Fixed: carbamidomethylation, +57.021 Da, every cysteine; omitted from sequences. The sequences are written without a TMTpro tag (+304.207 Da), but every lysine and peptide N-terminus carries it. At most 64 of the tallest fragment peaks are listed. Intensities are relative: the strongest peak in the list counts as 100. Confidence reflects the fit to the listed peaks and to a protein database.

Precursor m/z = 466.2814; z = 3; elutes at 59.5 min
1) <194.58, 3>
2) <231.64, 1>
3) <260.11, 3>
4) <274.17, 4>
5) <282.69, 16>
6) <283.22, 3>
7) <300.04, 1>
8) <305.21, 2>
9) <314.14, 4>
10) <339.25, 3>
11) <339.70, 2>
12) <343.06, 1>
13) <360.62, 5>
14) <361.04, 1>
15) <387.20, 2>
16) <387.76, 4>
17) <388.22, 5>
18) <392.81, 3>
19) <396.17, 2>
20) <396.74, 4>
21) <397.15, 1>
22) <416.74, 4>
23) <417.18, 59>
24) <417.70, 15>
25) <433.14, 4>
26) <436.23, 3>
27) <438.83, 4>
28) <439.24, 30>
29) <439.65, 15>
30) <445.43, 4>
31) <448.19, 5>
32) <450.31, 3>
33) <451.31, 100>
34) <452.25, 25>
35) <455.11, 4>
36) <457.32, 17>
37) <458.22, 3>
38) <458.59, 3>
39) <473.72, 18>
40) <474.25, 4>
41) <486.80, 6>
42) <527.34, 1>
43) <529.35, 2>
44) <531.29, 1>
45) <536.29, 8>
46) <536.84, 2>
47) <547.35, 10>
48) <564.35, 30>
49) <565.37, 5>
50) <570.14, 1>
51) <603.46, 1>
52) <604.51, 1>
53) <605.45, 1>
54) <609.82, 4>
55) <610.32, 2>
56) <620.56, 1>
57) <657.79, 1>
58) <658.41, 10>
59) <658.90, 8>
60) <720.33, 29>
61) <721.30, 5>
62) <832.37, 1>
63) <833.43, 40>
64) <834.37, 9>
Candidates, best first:
- TESPGGLK [medium]
- GGGDELIK [very low]
Different peptides fit this precursor.
Measured neutral mass: 1395.822 Da
Peak assignments, taking the likeliest candidate:
282.69 → y2^2+
388.22 → y5^2+
417.18 → b6^2+
451.31 → y1
452.25 → y1 isotope
473.72 → b7^2+
547.35 → y2-NH3
564.35 → y2
565.37 → y2 isotope
833.43 → b6
834.37 → b6 isotope

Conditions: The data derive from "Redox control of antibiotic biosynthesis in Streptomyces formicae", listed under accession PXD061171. Sample source (organism): Streptomyces formicae. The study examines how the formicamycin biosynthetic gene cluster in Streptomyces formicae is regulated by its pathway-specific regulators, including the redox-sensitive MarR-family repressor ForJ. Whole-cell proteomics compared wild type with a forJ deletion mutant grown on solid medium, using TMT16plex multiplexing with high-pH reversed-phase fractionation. Sample details: material: whole-cell biomass; medium: SFM agar; time: 5 days growth. Cleaved with trypsin. MS2 spectra: CID, acquired on Orbitrap Eclipse. Expect fragment mass errors of up to 0.5 m/z.